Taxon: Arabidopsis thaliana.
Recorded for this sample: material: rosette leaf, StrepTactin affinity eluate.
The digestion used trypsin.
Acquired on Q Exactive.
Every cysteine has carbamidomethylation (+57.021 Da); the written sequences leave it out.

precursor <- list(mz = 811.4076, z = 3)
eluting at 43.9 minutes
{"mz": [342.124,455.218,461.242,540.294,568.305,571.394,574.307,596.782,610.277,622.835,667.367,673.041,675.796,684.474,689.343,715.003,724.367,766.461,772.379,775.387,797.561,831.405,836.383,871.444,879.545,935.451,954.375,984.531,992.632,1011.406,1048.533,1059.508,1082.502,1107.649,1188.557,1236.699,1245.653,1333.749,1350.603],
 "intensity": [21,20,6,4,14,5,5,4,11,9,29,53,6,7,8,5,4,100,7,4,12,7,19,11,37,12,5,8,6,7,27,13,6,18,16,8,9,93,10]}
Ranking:
* AAGATW[+31.9898]IQLDEPVLVM[+15.9949]DLEGQK | very low, 35%
Peak identities: 1048.53 y9, 836.38 y7, 1188.56 b11, 1059.51 b10, 935.45 y8, 622.84 y11++, 689.34 y6, 831.41 b8, 461.24 y4, 574.31 y10++